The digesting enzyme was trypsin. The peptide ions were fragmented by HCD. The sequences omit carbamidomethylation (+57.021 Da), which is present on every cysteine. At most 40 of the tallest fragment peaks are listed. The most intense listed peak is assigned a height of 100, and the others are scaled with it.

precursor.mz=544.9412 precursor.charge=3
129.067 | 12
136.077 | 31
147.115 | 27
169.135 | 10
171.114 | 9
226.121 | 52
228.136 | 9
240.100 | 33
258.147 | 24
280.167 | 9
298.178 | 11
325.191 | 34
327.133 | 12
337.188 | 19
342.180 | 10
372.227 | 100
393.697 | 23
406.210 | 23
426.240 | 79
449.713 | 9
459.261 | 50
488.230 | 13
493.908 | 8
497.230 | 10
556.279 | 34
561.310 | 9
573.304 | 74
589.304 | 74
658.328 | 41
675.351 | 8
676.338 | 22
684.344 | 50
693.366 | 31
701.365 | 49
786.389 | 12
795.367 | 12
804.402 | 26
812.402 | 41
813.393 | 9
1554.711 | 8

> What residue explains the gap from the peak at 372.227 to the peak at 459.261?
They sit 87.034 apart, and that matches serine (S) (residue mass 87.032).

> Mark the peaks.
147.115  y_1 +K
372.227  y_3 +PQ
459.261  y_4 +S
573.304  y_5 +N
701.365  y_6 +Q
298.178  b_3 +TPV
426.240  b_4 +Q
589.304  b_5 +Y
676.338  b_6 +S
804.402  b_7 +Q
258.147  y_2-NH3
556.279  y_5-NH3
684.344  y_6-NH3
342.180  y_6-H2O^2+
812.402  y_7-NH3
406.210  y_7-H2O^2+
280.167  b_3-H2O
658.328  b_6-H2O
786.389  b_7-H2O
171.114  a_2
561.310  a_5
226.121  PQ internal
228.136  VQ internal
325.191  PVQ internal
136.077  Y immonium

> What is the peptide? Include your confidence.
  TPVQYSQQQNSPQK: good

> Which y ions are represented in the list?
y1, y3, y4, y5 and y6.

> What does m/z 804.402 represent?
The signal at m/z 804.402 is annotated b_7: the first 7 residues (TPVQYSQ), charge 1+.

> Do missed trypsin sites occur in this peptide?
No, none.

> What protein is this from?
Proliferation marker protein Ki-67 (MKI67, P46013), residues 347 to 360.